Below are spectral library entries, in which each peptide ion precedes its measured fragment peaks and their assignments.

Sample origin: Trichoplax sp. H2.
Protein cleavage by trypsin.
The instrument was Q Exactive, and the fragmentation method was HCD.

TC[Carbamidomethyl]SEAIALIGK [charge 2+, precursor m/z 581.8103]
1. 82.787/10
2. 84.045/16 (immonium E-H2O)
3. 84.081/11 (immonium K-NH3)
4. 86.097/100 (immonium L/I)
5. 96.755/74
6. 101.071/9
7. 107.068/10
8. 107.426/9
9. 119.081/76
10. 119.976/10
11. 120.081/50
12. 122.083/10
13. 129.102/48 (y1-H2O)
14. 130.086/10 (y1-NH3)
15. 147.113/41 (y1)
16. 159.075/10
17. 204.135/47 (y2)
18. 227.049/24
19. 262.085/21 (b2)
20. 303.293/10
21. 317.217/10 (y3)
22. 412.718/10
23. 685.458/14 (y7)
24. 810.328/12
25. 901.526/20 (y9)
26. 1021.161/12
27. 1021.444/12
Confidence in the match: firm, 99%